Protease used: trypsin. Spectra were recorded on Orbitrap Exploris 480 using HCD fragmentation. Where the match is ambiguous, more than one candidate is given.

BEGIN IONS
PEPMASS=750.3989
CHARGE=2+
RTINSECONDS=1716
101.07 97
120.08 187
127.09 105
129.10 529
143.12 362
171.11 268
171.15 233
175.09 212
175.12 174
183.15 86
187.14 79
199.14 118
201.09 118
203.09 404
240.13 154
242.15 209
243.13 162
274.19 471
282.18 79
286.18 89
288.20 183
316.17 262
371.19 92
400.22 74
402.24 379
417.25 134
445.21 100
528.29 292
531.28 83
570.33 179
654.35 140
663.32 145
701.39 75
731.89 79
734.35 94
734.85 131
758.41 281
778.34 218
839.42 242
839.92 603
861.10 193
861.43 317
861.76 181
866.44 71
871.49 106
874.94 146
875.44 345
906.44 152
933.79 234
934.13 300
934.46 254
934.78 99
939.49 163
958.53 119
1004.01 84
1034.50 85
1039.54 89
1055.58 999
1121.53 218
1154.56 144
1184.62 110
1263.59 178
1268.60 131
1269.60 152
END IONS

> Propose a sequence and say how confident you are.
#1 AMLEPSLGGIEPGTK 0.99

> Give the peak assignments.
y_4 402.24, y_5 531.28, y_7 701.39, y_8 758.41, y_9 871.49, y_10 958.53, y_11 1055.58, y_11²⁺ 528.29, y_12 1184.62, b_2 203.09, b_3 316.17, b_4 445.21, y_1-H2O 129.10, y_8-NH3²⁺ 371.19, a_2 175.09

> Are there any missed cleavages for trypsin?
Count: 0.

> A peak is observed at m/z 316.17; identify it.
m/z 316.17 corresponds to b_3, i.e. the first 3 residues (AML), charge 1+.

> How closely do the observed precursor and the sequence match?
From the calculated m/z, 750.3923, an error of +8.7 ppm follows.

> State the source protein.
Glutamine--tRNA ligase (glnS, Q727A5, Nitratidesulfovibrio vulgaris), residues 516 to 530.